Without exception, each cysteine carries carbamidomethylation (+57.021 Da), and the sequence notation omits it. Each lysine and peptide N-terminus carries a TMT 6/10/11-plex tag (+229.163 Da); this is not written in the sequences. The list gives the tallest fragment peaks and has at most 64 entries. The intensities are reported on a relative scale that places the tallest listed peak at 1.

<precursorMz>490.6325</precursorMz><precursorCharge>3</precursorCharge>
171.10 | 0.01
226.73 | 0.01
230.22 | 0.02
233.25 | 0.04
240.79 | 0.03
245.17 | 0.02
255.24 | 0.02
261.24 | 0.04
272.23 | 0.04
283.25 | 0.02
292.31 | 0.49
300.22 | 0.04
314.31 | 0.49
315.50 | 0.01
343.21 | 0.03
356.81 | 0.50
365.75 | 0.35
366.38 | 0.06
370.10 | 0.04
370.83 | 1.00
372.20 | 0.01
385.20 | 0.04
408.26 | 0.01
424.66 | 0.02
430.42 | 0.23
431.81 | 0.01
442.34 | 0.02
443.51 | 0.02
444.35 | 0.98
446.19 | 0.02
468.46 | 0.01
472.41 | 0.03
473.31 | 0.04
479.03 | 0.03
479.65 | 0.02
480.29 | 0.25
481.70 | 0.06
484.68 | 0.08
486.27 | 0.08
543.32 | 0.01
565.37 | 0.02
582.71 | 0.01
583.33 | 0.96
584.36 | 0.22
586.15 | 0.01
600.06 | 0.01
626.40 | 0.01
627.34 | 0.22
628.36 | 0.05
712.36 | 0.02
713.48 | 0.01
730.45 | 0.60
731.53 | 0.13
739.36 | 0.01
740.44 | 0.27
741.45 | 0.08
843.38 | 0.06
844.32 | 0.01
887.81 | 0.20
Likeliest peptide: IHFIFPTIPR
Confidence: confident, 99%
Other contenders: none
Modified residues: only the fixed ones
Chemical formula: C70[13C]4H113N16[15N]O14
Theoretical neutral mass: 1468.8757 Da
Precursor error: -0.1 ppm
Intensity explained: 85%
Cleavages seen: 8 of 9
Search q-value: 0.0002
Protein match: Uncharacterized protein (PAPYR_8580, A0ABQ8UAE2)
Explained peaks:
y2 272.23
y3 385.20
y4 486.27
y5 583.33
y5++ 292.31
y6 730.45
y6++ 365.75
y7 843.38
b1 343.21
b2 480.29
b2++ 240.79
b3 627.34
b3++ 314.31
b4 740.44
b4++ 370.83
b5++ 444.35
y6-H2O++ 356.81
precursor-H2O+++ 484.68
y5 13C 584.36
b3 13C 628.36
y6 13C 731.53
b4 13C 741.45
y7 13C 844.32

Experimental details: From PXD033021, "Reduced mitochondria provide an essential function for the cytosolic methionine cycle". Sample: Paratrimastix pyriformis. Conditions of this sample: material: cells; tmt channels: differential centrifugation subcellular fractions (LOPIT). Proteolytic enzyme: trypsin. Mass spectrometer: Orbitrap Fusion. Fragmentation method: CID. Fragments were measured at unit resolution, so match them within 0.5 m/z.